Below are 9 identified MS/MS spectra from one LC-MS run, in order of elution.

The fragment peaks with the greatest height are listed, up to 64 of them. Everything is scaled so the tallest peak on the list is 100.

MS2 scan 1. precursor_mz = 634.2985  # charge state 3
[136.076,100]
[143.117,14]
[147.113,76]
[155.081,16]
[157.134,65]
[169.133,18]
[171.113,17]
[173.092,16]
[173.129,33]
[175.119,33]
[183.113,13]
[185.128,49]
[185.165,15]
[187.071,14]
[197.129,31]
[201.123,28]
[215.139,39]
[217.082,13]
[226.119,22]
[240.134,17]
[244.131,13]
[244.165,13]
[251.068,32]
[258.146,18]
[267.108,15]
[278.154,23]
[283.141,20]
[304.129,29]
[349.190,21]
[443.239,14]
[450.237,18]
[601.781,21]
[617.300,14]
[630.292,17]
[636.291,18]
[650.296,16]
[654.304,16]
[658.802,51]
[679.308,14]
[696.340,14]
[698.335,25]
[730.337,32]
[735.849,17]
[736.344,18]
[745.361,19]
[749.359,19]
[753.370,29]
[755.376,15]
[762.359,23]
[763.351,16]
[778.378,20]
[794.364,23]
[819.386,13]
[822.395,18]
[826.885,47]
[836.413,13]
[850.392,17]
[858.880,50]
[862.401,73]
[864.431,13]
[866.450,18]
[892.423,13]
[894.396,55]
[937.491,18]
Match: IAEQAERYEDM[Oxidation]VTAMK, probability 99%
Modifications: oxidation on M11
Error: +1.6 ppm
What each peak is:
  136.076 Y immonium
  147.113 y1
  157.134 a2
  185.128 b2
  278.154 y2
  304.129 internal TAM
  349.190 y3
  450.237 y4
  630.292 y10^2+
  679.308 y6-NH3
  696.340 y6
  698.335 y12-CH4SO^2+
  730.337 y12^2+
  762.359 y13-CH4SO^2+
  794.364 y13^2+
  826.885 y14-CH4SO^2+
  858.880 y14^2+
  862.401 y15-CH4SO^2+
  894.396 y15^2+

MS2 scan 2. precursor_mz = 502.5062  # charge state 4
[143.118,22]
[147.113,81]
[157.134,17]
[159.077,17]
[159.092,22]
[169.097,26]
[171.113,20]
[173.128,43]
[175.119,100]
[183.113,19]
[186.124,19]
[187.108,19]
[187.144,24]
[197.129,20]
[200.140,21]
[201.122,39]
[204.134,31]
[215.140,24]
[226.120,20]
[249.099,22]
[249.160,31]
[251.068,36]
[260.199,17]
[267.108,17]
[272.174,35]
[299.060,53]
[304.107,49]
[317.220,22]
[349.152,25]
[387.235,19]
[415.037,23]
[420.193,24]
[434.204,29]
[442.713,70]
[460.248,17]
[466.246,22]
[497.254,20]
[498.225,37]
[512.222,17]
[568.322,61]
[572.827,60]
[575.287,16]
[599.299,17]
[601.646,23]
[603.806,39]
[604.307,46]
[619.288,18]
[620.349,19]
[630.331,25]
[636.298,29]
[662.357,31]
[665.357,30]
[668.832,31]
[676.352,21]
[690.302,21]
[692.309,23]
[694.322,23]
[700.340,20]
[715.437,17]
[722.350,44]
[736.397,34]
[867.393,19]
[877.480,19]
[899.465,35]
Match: KDHADVSNQLYANYAIGK, probability 90%
Modifications: none
Error: +4.9 ppm
What each peak is:
  147.113 y1
  186.124 y2-H2O
  187.108 y2-NH3
  204.134 y2
  226.120 b2-H2O
  317.220 y3
  349.152 internal YAN
  434.204 b8^2+
  498.225 b9^2+
  636.298 b11^2+
  665.357 y6
  736.397 y7
  867.393 b8
  899.465 y8

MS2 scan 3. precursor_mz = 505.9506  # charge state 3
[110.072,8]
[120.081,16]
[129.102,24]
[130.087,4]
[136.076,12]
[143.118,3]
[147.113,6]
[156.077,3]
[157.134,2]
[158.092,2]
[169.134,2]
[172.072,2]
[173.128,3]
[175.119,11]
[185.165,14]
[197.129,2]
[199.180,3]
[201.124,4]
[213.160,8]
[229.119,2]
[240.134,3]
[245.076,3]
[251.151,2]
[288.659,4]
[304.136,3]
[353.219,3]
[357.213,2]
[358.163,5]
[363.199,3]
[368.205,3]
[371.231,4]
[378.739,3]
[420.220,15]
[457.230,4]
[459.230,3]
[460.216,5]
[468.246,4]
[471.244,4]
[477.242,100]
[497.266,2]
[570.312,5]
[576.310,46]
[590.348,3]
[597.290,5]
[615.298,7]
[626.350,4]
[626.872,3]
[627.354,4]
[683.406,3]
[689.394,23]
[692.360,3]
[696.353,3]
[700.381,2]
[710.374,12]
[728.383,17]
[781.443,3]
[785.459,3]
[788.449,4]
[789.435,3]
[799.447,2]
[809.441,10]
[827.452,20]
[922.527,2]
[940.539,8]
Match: EKIDEIVLVGGSTR, probability 99%
Modifications: none
Error: -0.3 ppm
What each peak is:
  158.092 y1-NH3
  175.119 y1
  185.165 internal IV-CO
  201.124 internal ID-CO
  213.160 internal IV
  229.119 internal ID
  240.134 b2-H2O
  245.076 internal DE
  288.659 y6^2+
  353.219 b3-H2O
  357.213 internal KID
  358.163 internal IDE
  363.199 y3
  371.231 b3
  420.220 y4
  457.230 internal DEIV
  459.230 y5-H2O
  460.216 y5-NH3
  468.246 b4-H2O
  471.244 internal IDEI
  477.242 y5
  576.310 y6
  597.290 b5-H2O
  615.298 b5
  689.394 y7
  710.374 b6-H2O
  728.383 b6
  809.441 b7-H2O
  827.452 b7
  922.527 b8-H2O
  940.539 b8

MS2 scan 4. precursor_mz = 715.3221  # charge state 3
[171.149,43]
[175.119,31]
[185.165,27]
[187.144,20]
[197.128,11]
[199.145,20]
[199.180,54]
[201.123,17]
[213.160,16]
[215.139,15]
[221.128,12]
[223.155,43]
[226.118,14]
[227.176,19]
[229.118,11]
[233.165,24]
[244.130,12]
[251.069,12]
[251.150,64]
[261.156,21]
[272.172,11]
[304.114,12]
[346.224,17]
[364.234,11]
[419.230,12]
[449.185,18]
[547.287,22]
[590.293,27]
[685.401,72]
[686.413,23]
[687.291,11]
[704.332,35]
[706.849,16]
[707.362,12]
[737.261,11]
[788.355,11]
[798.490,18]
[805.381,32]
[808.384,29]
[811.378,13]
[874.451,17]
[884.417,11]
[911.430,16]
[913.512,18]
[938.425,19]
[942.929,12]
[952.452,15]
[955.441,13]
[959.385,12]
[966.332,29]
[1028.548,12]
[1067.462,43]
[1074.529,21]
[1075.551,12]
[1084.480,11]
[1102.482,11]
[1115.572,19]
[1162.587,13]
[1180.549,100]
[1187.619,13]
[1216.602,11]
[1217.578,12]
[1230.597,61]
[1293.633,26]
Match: IIPGFM[Oxidation]C[Carbamidomethyl]QGGDFTNGNGTGGK, probability 90%
Modifications: oxidation on M6 and carbamidomethylation on C7
Error: -0.8 ppm
What each peak is:
  199.180 a2
  227.176 b2
  244.130 y3-NH3
  261.156 y3
  419.230 y5
  449.185 internal PGFM[Oxidation]
  590.293 y7
  704.332 y8
  788.355 y9-NH3
  805.381 y9
  952.452 y10
  959.385 y19^2+
  1067.462 y11
Probably co-isolated: HLIEEFDIGSDR (2+, m/z 715.85): y1 175.119, b2 251.150, b3 364.234, y5 547.287, b7 884.417, y8 938.425, y10 1180.549, y11 1293.633

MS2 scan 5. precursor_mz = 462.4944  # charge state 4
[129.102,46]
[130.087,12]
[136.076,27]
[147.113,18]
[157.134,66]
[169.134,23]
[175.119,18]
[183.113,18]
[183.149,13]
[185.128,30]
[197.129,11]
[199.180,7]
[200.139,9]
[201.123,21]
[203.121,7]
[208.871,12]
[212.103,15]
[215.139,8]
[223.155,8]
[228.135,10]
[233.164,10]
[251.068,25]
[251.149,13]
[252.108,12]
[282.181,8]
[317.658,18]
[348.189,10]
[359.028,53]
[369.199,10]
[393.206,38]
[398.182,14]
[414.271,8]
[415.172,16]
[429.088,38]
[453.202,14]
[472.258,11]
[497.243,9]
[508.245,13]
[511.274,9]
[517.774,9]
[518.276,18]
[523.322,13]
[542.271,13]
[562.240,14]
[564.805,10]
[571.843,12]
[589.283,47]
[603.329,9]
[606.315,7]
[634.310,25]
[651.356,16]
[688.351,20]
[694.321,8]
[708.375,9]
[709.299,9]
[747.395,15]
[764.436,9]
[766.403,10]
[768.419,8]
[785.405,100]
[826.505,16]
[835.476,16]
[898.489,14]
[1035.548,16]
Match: ALMPNWVHLPVGYHGR, probability 99%
Modifications: none
Error: +1.3 ppm
What each peak is:
  136.076 Y immonium
  157.134 a2
  175.119 y1
  185.128 b2
  369.199 y3
  393.206 y7^2+
  398.182 internal PNW
  415.172 internal GYHG
  518.276 y9^2+
  589.283 y5
  634.310 internal PNWVH
  688.351 y6
  747.395 internal PNWVHL
  766.403 y13^2+
  785.405 y7
  898.489 y8
  1035.548 y9

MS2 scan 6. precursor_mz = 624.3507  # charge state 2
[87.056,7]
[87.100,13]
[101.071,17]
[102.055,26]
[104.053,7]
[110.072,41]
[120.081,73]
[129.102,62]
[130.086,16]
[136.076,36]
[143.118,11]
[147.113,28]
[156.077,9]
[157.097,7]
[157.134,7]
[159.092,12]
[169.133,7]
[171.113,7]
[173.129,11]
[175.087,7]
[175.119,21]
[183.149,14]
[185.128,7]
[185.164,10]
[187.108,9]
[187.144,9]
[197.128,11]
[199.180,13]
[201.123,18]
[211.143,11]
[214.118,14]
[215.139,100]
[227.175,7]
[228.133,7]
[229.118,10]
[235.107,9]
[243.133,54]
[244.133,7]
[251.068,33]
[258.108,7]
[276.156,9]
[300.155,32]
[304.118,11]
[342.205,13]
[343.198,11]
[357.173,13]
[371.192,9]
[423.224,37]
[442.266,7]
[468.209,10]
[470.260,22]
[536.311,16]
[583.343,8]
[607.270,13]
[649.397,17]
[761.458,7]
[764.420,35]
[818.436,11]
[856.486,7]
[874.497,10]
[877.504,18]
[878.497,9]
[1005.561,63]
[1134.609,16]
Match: LEGAIDLIFEK, probability 99%
Modifications: none
Error: +4.8 ppm
What each peak is:
  102.055 E immonium
  120.081 F immonium
  129.102 y1-H2O
  130.086 y1-NH3
  147.113 y1
  157.134 internal AI-CO
  185.128 internal AI
  199.180 internal LI-CO
  201.123 internal ID-CO
  215.139 a2
  227.175 internal LI
  229.118 internal ID
  243.133 b2
  258.108 internal EGA
  276.156 y2
  300.155 b3
  342.205 internal IDL
  343.198 a4
  371.192 b4
  423.224 y3
  536.311 y4
  649.397 y5
  764.420 y6
  877.504 y7
  1005.561 y9
  1134.609 y10

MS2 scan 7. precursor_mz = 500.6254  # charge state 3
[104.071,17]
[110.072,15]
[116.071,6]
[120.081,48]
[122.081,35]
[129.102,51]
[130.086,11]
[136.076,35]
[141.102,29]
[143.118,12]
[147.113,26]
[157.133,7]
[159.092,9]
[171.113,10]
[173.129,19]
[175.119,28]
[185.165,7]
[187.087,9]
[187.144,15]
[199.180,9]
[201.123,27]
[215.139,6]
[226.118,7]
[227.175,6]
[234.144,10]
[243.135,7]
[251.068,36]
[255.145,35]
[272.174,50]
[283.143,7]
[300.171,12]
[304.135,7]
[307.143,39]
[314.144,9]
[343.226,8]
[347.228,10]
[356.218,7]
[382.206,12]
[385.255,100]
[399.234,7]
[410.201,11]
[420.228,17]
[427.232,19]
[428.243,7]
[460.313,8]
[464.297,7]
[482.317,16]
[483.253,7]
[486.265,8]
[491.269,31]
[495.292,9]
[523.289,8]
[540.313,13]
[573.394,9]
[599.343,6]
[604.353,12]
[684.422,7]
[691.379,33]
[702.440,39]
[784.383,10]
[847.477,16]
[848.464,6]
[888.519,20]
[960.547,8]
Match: LGANAILGVSLAIC[Carbamidomethyl]K, probability 99%
Modifications: carbamidomethylation on C14
Error: +0.2 ppm
What each peak is:
  129.102 y1-H2O
  130.086 y1-NH3
  143.118 a2
  147.113 y1
  171.113 b2
  307.143 y2
  314.144 internal GANA
  399.234 a5
  410.201 b5-NH3
  420.228 y3
  427.232 b5
  491.269 y4
  523.289 b6-NH3
  540.313 b6
  604.353 y5
  691.379 y6
  847.477 y8
  960.547 y9
Probably co-isolated: LWELLLSK (2+, m/z 501.30): y2 234.144, b2 300.171, y3 347.228, y4 460.313, y5 573.394, y6 702.440, y7 888.519

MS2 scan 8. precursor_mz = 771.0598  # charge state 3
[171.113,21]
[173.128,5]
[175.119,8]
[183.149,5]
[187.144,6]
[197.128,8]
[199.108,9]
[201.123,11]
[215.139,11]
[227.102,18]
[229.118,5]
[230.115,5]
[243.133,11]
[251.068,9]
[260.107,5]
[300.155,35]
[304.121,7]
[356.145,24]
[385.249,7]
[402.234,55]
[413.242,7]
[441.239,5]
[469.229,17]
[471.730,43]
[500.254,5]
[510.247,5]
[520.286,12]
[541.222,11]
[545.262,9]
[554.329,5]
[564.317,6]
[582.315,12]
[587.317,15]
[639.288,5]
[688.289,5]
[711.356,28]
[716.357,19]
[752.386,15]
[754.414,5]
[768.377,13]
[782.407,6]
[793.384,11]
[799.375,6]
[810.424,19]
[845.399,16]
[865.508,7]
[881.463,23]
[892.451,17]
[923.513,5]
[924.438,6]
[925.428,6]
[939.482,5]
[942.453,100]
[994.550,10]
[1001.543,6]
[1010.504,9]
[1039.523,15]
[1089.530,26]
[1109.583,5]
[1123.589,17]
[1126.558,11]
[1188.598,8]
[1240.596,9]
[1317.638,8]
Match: VAEIPEELLEVFPEEGQPGTK, probability 99%
Modifications: none
Error: -2.4 ppm
What each peak is:
  171.113 b2
  199.108 internal PE-CO
  201.123 internal EV-CO
  215.139 internal EI-CO
  227.102 internal PE
  229.118 internal EV
  243.133 internal EI
  300.155 b3
  356.145 internal PEE
  402.234 y4
  413.242 b4
  469.229 internal EIPE
  471.730 y9^2+
  541.222 internal PEEGQ
  545.262 y10^2+
  582.315 internal PEELL
  587.317 y6
  711.356 internal PEELLE
  716.357 y7
  768.377 b7
  845.399 y8
  881.463 b8
  892.451 y16-H2O^2+
  924.438 y9-H2O
  925.428 y9-NH3
  942.453 y9
  994.550 b9
  1089.530 y10
  1123.589 b10
  1188.598 y11
  1317.638 y12

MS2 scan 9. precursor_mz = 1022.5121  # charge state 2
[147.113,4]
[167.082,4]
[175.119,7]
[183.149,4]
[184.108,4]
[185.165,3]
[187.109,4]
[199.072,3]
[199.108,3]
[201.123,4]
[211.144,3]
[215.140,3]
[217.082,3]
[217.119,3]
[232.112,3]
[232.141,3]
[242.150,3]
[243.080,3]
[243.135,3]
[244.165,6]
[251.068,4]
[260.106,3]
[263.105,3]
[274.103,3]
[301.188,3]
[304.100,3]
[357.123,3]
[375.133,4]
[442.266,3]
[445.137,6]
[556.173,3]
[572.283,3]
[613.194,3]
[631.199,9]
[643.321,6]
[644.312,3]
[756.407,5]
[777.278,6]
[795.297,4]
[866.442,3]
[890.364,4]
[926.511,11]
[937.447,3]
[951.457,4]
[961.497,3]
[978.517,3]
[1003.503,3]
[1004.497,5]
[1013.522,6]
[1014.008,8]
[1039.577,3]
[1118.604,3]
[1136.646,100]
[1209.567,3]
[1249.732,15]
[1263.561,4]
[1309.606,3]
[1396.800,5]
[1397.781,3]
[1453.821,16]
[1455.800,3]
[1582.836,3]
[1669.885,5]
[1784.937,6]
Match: QMDSEGFIPIGLIASFYR, probability 99%
Modifications: none
Error: -1.9 ppm
What each peak is:
  175.119 y1
  183.149 internal IP-CO
  199.072 internal SE-H2O
  211.144 internal IP
  217.082 internal SE
  232.112 a2
  243.080 b2-NH3
  260.106 b2
  274.103 internal SEG
  357.123 b3-H2O
  375.133 b3
  445.137 b4-NH3
  572.283 y4
  631.199 b6-NH3
  643.321 y5
  756.407 y6
  795.297 b7
  890.364 b8-H2O
  926.511 y8
  1014.008 precursor-NH3^2+
  1136.646 y10
  1249.732 y11
  1396.800 y12
  1453.821 y13
  1669.885 y15
  1784.937 y16

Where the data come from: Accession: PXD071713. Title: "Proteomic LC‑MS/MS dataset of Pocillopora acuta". The sample under study is from Pocillopora acuta. Sample conditions: material: whole larvae (pool of 10); time: planula larva. Proteolysis: trypsin. Peptides were fragmented with HCD and the spectra were recorded on Q Exactive HF.